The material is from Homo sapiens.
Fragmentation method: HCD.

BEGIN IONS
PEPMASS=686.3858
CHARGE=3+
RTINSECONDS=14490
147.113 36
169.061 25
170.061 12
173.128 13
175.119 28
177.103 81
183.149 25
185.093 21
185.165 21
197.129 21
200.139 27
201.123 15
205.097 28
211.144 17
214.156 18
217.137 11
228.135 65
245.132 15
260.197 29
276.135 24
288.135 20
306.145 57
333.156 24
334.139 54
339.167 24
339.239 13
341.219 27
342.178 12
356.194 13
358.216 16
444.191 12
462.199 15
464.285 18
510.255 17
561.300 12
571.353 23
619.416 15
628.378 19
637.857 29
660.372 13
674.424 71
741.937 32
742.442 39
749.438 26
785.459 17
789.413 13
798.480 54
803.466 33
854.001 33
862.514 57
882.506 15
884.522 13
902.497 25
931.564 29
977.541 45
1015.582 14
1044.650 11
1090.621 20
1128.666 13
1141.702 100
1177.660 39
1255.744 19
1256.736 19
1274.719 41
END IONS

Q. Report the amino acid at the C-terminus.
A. Lysine (K).

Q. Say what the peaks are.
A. 147.113 -> y(1) +K, 260.197 -> y(2) +I, 464.285 -> y(4) +GF, 674.424 -> y(6) +PL, 803.466 -> y(7) +E, 931.564 -> y(8) +K, 1044.650 -> y(9) +L, 1141.702 -> y(10) +P, 571.353 -> y(10)++, 1255.744 -> y(11) +N, 628.378 -> y(11)++, 741.937 -> y(13)++ +NL, 798.480 -> y(14)++ +I, 862.514 -> y(15)++ +Q, 334.139 -> b(3) +[Acetyl]-SGF, 462.199 -> b(4) +Q, 785.459 -> y(7)-H2O, 854.001 -> y(15)-NH3++, 169.061 -> b(2)-H2O, 444.191 -> b(4)-H2O, 306.145 -> a(3), 177.103 -> GF-CO internal, 183.149 -> PL-CO internal, 200.139 -> IN-CO internal, 205.097 -> GF internal, 211.144 -> PL internal, 228.135 -> IN internal, 276.135 -> FQ internal, 333.156 -> GFQ internal, 339.239 -> PLK internal, 341.219 -> INL internal, 342.178 -> NLN internal, 356.194 -> QIN internal, 742.442 -> y(13)++ M+1

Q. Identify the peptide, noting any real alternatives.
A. [Acetyl]-SGFQINLNPLKEPLGFIK
Probability: 99%